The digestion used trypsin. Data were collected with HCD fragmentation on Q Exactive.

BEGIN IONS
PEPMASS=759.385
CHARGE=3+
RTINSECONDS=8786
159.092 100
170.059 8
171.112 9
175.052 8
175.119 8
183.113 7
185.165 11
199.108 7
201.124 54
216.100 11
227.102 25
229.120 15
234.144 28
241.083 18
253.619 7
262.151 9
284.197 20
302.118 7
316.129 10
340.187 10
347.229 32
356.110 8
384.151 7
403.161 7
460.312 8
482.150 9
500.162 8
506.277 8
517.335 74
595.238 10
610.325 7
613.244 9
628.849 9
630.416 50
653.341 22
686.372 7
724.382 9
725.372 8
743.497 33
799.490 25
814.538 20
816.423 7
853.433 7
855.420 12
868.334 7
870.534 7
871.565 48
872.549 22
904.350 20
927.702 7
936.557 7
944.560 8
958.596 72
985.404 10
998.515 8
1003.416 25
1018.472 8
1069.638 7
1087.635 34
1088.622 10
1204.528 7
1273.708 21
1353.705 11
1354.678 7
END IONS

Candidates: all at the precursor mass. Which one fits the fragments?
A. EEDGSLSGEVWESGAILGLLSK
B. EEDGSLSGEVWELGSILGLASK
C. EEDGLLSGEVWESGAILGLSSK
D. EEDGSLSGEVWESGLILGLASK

Candidate A.

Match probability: 0.90
Explained peaks: 159.092 [imm. W] | 517.335 [y5] | 958.596 [y10] | 201.124 [int. SL] | 630.416 [y6] | 871.565 [y9] | 1087.635 [y11] | 743.497 [y7] | 347.229 [y3] | 234.144 [y2] | 1003.416 [b10] | 1273.708 [y12] | 284.197 [int. ILG] | 904.350 [b9] | 814.538 [y8] | 241.083 [b2-H2O] | 229.120 [int. EV] | 216.100 [int. SGA] | 316.129 [int. WE] | 985.404 [b10-H2O] | 171.112 [int. LG] | 628.849 [y12-NH3²⁺] | 613.244 [b6-H2O] | 356.110 [b3-H2O] | 500.162 [b5-H2O] | 460.312 [y4] | 403.161 [int. WES] | 183.113 [int. SL-H2O] | 1069.638 [y11-H2O]